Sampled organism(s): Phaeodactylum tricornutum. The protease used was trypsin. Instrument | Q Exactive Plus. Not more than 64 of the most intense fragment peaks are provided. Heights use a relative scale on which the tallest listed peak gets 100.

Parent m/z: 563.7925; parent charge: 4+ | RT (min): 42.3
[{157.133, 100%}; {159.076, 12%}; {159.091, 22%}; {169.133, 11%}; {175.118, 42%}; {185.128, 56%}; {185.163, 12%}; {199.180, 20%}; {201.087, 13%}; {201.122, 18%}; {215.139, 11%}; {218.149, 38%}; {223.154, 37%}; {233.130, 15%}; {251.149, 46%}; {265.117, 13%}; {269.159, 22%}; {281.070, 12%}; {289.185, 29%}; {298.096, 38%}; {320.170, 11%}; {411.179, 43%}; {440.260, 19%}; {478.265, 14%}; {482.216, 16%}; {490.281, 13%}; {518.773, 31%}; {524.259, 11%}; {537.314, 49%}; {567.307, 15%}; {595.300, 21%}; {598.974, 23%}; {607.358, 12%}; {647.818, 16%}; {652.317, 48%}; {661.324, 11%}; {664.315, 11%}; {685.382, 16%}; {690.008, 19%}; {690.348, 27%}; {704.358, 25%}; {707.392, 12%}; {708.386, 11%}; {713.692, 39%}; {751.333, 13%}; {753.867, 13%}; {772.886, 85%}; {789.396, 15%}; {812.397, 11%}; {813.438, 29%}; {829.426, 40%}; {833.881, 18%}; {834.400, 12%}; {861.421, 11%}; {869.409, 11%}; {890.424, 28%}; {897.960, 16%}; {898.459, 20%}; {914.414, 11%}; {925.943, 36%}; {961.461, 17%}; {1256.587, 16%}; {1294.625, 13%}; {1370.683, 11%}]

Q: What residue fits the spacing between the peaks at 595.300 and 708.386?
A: Subtraction gives 113.086, which matches the residue mass of leucine or isoleucine (L/I) (113.084).

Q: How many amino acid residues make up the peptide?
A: Peptide length = 19 residues.

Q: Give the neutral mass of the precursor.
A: Subtract 1.00728 from the m/z and multiply the result by 4: 2251.141 Da.

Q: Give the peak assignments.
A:
157.133: a2
185.128: b2
201.087: internal EA
201.122: y2-NH3
218.149: y2
223.154: internal HI-CO
251.149: internal HI
289.185: y3
298.096: internal C[Carbamidomethyl]H
320.170: internal YR
411.179: internal LC[Carbamidomethyl]H
482.216: internal ALC[Carbamidomethyl]H
518.773: y9 2+
567.307: a5
595.300: b5
598.974: y15 3+
647.818: y11 2+
652.317: y16 3+
690.008: y17 3+
690.348: b11 2+
704.358: y12 2+
708.386: b6
713.692: y18 3+
772.886: y13 2+
829.426: y14 2+
897.960: y15 2+
898.459: y15 2+ 13C
1294.625: y11

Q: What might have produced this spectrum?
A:
1. LALC[Carbamidomethyl]HIHLEEYREAVEAAK	firm

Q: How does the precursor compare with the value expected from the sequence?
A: Expected m/z 563.7928; deviation -0.5 ppm.

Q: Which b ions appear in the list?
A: b2, b5, b6 and b11.

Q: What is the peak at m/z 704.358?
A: Ion y12 2+ is the peak at m/z 704.358: the last 12 residues (LEEYREAVEAAK), charge 2+.